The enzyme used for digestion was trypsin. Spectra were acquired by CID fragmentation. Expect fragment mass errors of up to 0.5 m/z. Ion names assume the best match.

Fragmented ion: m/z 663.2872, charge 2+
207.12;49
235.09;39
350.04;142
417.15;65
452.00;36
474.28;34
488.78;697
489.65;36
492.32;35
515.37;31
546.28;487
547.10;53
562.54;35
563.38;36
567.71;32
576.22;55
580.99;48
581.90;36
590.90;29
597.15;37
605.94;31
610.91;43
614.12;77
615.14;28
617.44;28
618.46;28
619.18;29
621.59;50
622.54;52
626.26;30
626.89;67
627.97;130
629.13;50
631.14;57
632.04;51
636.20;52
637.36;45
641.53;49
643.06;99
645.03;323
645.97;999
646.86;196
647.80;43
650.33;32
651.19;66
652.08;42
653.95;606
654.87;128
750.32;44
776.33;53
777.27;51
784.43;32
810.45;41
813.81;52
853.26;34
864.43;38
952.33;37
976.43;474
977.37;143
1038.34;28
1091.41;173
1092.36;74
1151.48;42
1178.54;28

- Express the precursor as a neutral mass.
  1324.560 Da, from (m/z − 1.00728) × 2.

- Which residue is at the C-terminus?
  Arginine, R.

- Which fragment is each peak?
  y4 at 474.28, y6 +EM[+15.9949] at 750.32, y8 +PE at 976.43, y8^2 at 488.78, y9 +D at 1091.41, y9^2 at 546.28, y10^2 +Y at 627.97, b2 +AY at 235.09, b3 +D at 350.04, b5 +PE at 576.22, b9 at 1038.34, b10 +L at 1151.48, a2 at 207.12, p-H2O^2 at 653.95, y8 M+1 at 977.37, y9 M+1 at 1092.36

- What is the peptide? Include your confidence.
  AYDPEEM[+15.9949]DALR, almost certain, 99%

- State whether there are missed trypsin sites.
  No missed cleavages.